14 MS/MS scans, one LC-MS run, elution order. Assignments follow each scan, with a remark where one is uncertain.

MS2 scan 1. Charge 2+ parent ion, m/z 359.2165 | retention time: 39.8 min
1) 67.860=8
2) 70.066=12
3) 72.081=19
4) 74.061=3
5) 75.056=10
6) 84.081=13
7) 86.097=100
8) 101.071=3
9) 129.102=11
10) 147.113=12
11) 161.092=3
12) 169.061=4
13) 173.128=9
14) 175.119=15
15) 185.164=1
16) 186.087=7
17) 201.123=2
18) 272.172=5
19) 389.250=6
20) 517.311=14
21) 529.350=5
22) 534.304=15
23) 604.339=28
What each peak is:
- 175.119: y1 +R
- 389.250: y3 +TI
- 517.311: y5 +AG
- 604.339: y6 +S
- 201.123: b2 +LS
- 173.128: a2
- 74.061: imm. T
- 86.097: imm. L/I
Ranking:
1) LSAGTIR, 60%
2) LSAGTLR, 10%
Mass alone cannot separate the I and L versions.

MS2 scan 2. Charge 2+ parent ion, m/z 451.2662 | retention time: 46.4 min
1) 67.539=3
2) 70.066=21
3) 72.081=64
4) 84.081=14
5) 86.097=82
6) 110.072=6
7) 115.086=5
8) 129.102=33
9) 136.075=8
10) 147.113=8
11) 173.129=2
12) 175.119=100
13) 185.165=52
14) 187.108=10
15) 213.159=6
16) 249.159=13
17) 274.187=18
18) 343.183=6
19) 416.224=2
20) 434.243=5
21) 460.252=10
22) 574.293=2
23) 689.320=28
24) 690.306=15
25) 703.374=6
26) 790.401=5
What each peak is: none
Ranking: unassigned

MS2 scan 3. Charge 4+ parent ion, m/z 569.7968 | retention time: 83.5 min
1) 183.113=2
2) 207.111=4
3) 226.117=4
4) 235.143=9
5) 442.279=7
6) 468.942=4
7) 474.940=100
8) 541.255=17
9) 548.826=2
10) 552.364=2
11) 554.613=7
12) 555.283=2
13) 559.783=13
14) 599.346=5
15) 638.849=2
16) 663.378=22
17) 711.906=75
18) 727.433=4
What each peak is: none
Ranking: unidentified

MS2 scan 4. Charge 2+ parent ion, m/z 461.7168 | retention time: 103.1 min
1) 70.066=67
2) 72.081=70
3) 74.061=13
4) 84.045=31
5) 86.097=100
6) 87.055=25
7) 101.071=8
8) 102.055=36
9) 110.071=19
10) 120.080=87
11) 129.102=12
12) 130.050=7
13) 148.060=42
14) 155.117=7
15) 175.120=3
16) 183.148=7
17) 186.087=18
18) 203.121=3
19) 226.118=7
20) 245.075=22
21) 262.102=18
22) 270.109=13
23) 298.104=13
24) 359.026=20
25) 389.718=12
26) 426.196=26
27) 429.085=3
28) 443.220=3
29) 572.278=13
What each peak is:
- 148.060: y1 +E
- 262.102: y2 +N
- 186.087: b2 +QG
- 443.220: b5 +SLG
- 130.050: y1-H2O
- 245.075: y2-NH3
- 426.196: b5-NH3
- 572.278: b6-H2O
- 101.071: a1
- 84.045: imm. E-H2O
- 86.097: imm. L/I
- 87.055: imm. N
- 102.055: imm. E
- 120.080: imm. F
Ranking:
1) QGSLGFANE, 75%

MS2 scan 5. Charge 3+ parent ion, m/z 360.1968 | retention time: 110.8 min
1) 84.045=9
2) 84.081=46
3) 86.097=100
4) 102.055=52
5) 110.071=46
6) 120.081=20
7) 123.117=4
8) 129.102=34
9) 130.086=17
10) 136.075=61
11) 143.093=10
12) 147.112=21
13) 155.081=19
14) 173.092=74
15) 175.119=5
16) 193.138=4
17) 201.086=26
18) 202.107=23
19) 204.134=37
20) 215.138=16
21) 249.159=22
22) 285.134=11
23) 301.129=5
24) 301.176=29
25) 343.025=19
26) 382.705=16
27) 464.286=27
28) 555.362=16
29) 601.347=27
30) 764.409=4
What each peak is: none
Ranking: no peptide assigned

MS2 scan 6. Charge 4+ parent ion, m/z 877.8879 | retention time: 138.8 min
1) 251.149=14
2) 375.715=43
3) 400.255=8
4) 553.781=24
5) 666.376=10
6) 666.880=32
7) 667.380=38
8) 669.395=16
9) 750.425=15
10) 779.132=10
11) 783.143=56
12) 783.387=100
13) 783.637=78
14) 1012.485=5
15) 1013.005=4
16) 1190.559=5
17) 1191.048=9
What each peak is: none
Ranking: unidentified

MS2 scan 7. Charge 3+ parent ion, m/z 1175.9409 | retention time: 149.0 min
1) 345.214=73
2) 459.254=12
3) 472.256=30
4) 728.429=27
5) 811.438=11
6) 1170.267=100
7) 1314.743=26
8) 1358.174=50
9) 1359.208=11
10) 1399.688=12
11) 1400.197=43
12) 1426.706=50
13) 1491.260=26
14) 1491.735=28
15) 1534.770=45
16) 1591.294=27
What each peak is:
- 345.214: y3 +PTK
- 459.254: y4 +N
- 728.429: y7 +LGV
- 1358.174: y25^2
- 1426.706: y26^2 +H
- 1491.260: y27^2 +E
- 811.438: b7
- 1399.688: b25^2
- 1591.294: b29^2
- 1170.267: p-NH3^3
Ranking:
1) GKLFVEHGQEIYNGQIIGLNSRDNDLGVNPTK, 60%

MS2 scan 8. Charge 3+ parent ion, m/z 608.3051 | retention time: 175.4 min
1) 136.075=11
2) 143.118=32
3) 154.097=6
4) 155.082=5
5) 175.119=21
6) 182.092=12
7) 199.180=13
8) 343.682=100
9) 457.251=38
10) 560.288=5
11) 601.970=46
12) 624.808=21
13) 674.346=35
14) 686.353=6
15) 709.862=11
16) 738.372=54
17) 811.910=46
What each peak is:
- 175.119: y1 +R
- 457.251: y5
- 560.288: y10^2
- 624.808: y11^2 +E
- 674.346: y12^2 +V
- 709.862: y13^2 +A
- 738.372: y14^2 +G
- 811.910: y15^2 +F
- 182.092: b2-H2O
- 601.970: p-H2O^3
- 155.082: internal PG
Ranking:
1) QAFGAVEMFRLDAPGGR picked at isotope +1, 50%
2) EAFGAVEMFRLDAPGGR, 40%
The fragments do not clearly separate these candidates.

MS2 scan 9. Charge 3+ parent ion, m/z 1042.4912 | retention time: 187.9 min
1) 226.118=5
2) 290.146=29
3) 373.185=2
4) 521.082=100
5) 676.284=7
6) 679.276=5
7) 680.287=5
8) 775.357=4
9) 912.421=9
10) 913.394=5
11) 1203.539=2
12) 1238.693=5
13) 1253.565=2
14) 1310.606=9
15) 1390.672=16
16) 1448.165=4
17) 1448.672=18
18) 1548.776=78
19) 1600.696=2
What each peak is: none
Ranking: unknown

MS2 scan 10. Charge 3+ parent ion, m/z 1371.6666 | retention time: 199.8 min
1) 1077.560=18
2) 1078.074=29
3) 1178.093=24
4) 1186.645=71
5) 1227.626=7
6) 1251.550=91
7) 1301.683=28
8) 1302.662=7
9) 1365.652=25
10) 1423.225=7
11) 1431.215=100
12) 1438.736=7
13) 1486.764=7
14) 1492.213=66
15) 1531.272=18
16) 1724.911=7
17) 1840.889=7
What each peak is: none
Ranking: unassigned

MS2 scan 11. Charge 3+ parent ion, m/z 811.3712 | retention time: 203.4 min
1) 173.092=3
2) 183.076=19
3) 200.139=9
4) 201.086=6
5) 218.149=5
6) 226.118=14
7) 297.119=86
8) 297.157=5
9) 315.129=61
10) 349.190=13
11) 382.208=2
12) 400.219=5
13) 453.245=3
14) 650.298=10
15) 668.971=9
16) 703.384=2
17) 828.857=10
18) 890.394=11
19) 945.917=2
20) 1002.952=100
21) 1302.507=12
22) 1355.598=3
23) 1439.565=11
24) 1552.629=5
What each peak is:
- 218.149: y2 +AK
- 349.190: y3 +M
- 650.298: y5 +WD
- 1302.507: y10
- 1439.565: y11 +H
- 890.394: y15^2
- 1002.952: y17^2 +PQ
- 201.086: b2 +EA
- 315.129: b3 +N
- 200.139: y2-H2O
- 945.917: y16-NH3^2
- 183.076: b2-H2O
- 297.119: b3-H2O
- 173.092: a2
- 226.118: internal PQ
- 297.157: internal PQA
- 453.245: internal NLPQ
Ranking:
1) EANLPQAGVLHC[Carbamidomethyl]FTEDWDMAK, 90%
2) EANLPQAGVLHC[Carbamidomethyl]FTDDWEMAK, 5%
The fragments do not clearly separate these candidates.
Elemental formula: C106H158N28O34S2
Share of listed intensity explained: 91%
Cleavages seen: 9 of 20
Order not shown by the fragments: E1-A2, P5-Q6, A7-L10, C12-D16, W17-D18, A20-K21

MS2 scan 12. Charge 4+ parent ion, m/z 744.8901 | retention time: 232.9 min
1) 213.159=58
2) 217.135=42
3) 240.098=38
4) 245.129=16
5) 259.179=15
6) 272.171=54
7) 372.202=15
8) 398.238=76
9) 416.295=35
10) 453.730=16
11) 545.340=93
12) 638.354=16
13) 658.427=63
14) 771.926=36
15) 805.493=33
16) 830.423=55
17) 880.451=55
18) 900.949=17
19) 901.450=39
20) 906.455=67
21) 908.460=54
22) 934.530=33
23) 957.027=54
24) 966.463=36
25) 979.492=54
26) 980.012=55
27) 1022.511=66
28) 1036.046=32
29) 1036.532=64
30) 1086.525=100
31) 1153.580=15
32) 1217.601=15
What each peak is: none
Ranking: unassigned

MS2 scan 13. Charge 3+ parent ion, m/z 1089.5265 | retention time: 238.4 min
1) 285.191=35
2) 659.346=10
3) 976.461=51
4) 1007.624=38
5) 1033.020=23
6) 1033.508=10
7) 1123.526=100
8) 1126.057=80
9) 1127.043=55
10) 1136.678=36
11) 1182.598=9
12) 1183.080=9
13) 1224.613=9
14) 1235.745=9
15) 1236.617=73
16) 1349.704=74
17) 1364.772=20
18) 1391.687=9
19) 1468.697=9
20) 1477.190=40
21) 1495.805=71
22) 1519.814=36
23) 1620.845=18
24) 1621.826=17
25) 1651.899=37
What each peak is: none
Ranking: unknown

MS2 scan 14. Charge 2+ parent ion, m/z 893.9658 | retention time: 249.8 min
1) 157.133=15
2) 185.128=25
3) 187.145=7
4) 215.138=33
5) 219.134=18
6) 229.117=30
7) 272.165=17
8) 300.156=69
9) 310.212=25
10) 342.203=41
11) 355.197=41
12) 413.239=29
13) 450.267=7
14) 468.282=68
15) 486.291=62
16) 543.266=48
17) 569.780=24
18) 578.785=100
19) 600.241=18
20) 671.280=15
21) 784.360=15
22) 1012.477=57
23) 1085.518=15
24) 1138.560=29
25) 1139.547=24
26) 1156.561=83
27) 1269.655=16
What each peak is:
- 219.134: y2 +LS
- 215.138: b2 +IT
- 486.291: b5 +IGT
- 1085.518: b10
- 1156.561: b11 +A
- 1269.655: b12 +L
- 310.212: b3-H2O
- 468.282: b5-H2O
- 1138.560: b11-H2O
- 1139.547: b11-NH3
- 187.145: a2
- 157.133: internal AL-CO
- 185.128: internal AL
- 229.117: internal LD
- 300.156: internal LDA
- 342.203: internal LLD
- 413.239: internal ALLD
- 600.241: internal PEMNQ
- 671.280: internal PEMNQA
Ranking:
1) ITIGTPEMNQALLDALS, 45%
2) ITIGTPEMNQALIDALS, 45%
Mass alone cannot separate the I and L versions.

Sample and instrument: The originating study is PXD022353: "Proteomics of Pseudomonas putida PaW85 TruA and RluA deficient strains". Organism: Pseudomonas putida KT2440. Sample conditions: strain: PaW85 (KT2440 isogenic); material: whole cells; genotype: wild type; medium: M9 glucose + casamino acids; time: mid-log phase. Proteolytic enzyme: trypsin. Data were collected on LTQ Orbitrap XL.